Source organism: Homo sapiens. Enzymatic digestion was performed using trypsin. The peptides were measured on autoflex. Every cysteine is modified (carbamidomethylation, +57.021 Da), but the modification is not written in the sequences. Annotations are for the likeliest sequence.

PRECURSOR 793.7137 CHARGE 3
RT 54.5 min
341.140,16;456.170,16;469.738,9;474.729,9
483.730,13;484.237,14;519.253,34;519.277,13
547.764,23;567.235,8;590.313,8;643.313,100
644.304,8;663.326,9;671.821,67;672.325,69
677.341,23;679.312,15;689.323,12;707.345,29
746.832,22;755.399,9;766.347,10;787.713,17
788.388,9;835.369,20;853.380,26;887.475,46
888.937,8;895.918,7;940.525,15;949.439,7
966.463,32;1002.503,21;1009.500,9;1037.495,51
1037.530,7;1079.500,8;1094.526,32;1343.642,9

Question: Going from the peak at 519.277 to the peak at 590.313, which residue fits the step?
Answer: Observed 71.036, residue mass 71.037, matched to alanine (A).

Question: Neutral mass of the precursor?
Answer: 2378.119 Da. Working: subtract the proton mass 1.00728 from the m/z, then multiply by 3.

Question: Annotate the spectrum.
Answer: 474.729 (b8-H2O²⁺), 483.730 (b8²⁺), 484.237 (PLSAD internal), 519.253 (b9²⁺), 519.277 (y5), 547.764 (b10²⁺), 590.313 (y6), 643.313 (y13²⁺), 671.821 (y14²⁺), 672.325 (y14²⁺ 13C), 677.341 (y7), 679.312 (b5), 689.323 (b13²⁺), 707.345 (y15²⁺), 746.832 (b14²⁺), 755.399 (b7-H3PO4), 766.347 (b6), 787.713 (precursor-H2O³⁺), 835.369 (b7-H2O), 853.380 (b7), 887.475 (y9), 949.439 (b8-NH3), 966.463 (b8), 1002.503 (y10), 1009.500 (a9), 1037.495 (b9), 1079.500 (b21-H2O²⁺), 1094.526 (b10)

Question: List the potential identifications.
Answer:
1. RS(+79.97)LELSSLAGPGEDPLSADSLGK: 95%

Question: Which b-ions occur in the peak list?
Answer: b5, b6, b7, b8, b9, b10, b13 and b14.

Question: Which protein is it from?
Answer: Phosphatidylinositol-3,5-bisphosphate 3-phosphatase MTMR3 (MTMR3, Q13615), residues 646 to 668.

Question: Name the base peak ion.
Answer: That peak, m/z 643.313, is y13²⁺: the last 13 residues (PGEDPLSADSLGK), charge 2+.

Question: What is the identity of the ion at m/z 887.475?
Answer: m/z 887.475 is identified as y9, representing the last 9 residues (PLSADSLGK), charge 1+.